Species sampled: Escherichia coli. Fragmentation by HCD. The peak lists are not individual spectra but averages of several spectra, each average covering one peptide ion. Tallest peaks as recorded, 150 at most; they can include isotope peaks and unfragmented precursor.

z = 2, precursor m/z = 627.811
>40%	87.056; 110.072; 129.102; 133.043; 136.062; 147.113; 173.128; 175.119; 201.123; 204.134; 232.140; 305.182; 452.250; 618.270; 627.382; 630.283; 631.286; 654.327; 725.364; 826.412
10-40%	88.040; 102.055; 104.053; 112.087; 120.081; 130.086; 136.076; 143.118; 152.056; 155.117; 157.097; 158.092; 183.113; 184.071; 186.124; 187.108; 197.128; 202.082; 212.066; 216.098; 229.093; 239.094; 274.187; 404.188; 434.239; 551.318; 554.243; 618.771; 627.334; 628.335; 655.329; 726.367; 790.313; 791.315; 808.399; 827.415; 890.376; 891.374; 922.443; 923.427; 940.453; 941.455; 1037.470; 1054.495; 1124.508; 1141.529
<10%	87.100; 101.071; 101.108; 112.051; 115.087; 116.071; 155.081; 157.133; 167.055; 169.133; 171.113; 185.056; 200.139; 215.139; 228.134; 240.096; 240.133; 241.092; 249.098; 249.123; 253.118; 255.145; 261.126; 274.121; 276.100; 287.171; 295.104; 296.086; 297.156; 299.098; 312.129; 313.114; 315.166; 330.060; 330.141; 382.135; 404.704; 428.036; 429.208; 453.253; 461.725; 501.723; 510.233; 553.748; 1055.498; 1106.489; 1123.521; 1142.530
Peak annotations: 147.113 = y(1) | 204.134 = y(2) | 305.182 = y(3) | 452.250 = y(4) | 551.318 = y(5) | 654.327 = y(6) | 725.364 = y(7) | 826.412 = y(8) | 940.453 = y(9) | 1054.495 = y(10) | 1141.529 = y(11) | 201.123 = b(2) | 315.166 = b(3) | 429.208 = b(4) | 129.102 = y(1)-H2O | 130.086 = y(1)-NH3 | 186.124 = y(2)-H2O | 187.108 = y(2)-NH3 | 434.239 = y(4)-H2O | 808.399 = y(8)-H2O | 404.704 = y(8)-H2O++ | 922.443 = y(9)-H2O | 923.427 = y(9)-NH3 | 461.725 = y(9)-H2O++ | 1037.470 = y(10)-NH3 | 1123.521 = y(11)-H2O | 1124.508 = y(11)-NH3 | 183.113 = b(2)-H2O | 297.156 = b(3)-H2O | 173.128 = a(2) | 287.171 = a(3) | 184.071 = int(SN-H2O) | 202.082 = int(SN) | 216.098 = int(NT) | 229.093 = int(NN) | 249.123 = int(FT) | 274.121 = int(ACV) | 276.100 = int(TAC) | 312.129 = int(NNT-H2O) | 330.141 = int(NNT) | 87.056 = Imm-N | 101.108 = Imm-K | 120.081 = Imm-F | 453.253 = y(4) M+1 | 655.329 = y(6) M+1 | 726.367 = y(7) M+1 | 827.415 = y(8) M+1 | 941.455 = y(9) M+1 | 1055.498 = y(10) M+1 | 1142.530 = y(11) M+1
Sequence: LSNNTACVFTGK
How sure: 99%
Intensity explained: 51% | From protein: NADP-specific glutamate dehydrogenase (gdhA, P00370) | Organism: Escherichia coli | Order not shown by the fragments: none